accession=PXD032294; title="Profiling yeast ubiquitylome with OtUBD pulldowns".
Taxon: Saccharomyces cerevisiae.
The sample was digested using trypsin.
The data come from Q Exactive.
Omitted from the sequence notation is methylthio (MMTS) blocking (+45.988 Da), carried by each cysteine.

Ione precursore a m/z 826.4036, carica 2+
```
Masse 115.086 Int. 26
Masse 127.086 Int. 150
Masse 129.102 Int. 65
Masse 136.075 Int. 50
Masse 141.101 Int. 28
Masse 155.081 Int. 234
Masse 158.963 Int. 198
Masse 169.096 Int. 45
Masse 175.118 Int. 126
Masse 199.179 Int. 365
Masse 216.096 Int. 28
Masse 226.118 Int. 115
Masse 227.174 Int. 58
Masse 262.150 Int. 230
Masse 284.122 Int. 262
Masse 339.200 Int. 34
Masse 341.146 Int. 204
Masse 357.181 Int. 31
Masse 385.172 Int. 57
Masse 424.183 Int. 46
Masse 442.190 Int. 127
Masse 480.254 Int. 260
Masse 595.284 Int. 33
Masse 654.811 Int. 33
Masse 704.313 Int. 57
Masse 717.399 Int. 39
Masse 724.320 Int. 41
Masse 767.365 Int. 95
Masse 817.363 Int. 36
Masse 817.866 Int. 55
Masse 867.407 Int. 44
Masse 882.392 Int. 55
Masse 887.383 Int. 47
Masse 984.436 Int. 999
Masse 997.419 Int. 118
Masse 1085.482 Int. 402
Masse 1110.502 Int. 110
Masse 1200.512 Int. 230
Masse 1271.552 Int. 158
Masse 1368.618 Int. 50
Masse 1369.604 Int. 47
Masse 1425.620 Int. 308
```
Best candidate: IIGPADTPYEDGTFR [very high, 99%]
Matched intensity: 76% | Species: Saccharomyces cerevisiae | Measured neutral mass: 1650.793 Da | Stretches of unproven order: G12-F14
Annotation:
m/z 175.118: y1+ +R
m/z 480.254: y4+ +GTF
m/z 595.284: y5+ +D
m/z 724.320: y6+ +E
m/z 887.383: y7+ +Y
m/z 984.436: y8+ +P
m/z 1085.482: y9+ +T
m/z 1200.512: y10+ +D
m/z 1271.552: y11+ +A
m/z 1368.618: y12+ +P
m/z 1425.620: y13+ +G
m/z 227.174: b2+ +II
m/z 704.313: y13-H2O++
m/z 199.179: a2+
m/z 127.086: int. GP-CO
m/z 141.101: int. PA-CO
m/z 155.081: int. GP
m/z 169.096: int. PA
m/z 226.118: int. GPA
m/z 284.122: int. PAD
m/z 339.200: int. IGPA
m/z 341.146: int. GPAD
m/z 385.172: int. PADT
m/z 136.075: immonium Y